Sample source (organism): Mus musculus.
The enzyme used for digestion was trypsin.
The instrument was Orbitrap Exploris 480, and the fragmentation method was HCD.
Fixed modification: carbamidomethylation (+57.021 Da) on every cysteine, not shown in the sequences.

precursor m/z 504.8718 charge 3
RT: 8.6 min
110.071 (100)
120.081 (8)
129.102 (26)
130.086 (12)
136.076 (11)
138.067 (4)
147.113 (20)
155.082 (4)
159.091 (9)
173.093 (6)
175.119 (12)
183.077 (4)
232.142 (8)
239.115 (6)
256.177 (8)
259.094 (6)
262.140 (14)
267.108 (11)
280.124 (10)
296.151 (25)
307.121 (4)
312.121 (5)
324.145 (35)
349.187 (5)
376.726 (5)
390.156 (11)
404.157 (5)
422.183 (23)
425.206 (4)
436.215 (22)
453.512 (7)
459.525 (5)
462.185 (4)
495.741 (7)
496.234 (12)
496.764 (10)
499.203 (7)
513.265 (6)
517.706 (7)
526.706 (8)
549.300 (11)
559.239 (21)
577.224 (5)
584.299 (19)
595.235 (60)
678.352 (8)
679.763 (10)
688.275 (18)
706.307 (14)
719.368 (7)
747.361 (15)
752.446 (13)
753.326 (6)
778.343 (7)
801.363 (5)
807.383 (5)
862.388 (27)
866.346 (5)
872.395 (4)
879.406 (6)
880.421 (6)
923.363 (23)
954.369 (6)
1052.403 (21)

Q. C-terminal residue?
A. R = arginine.

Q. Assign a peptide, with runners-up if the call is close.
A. HWHEGCFHCSR
ID confidence: confident

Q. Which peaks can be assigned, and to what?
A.
- Imm-H, 110.071
- y9^2, 595.235
- b2, 324.145
- a2, 296.151
- y7, 923.363
- y3, 422.183
- y8, 1052.403
- y4, 559.239
- y10^2, 688.275
- y5, 706.307
- y1, 175.119
- internal-HE, 267.108
- y4^2, 280.124
- y10-17^2, 679.763
- Imm-W, 159.091
- Imm-F, 120.081
- y8^2, 526.706
- y8-18^2, 517.706
- b7, 954.369
- internal-HE-28, 239.115
- b6^2, 404.157
- y6, 866.346
- y7^2, 462.185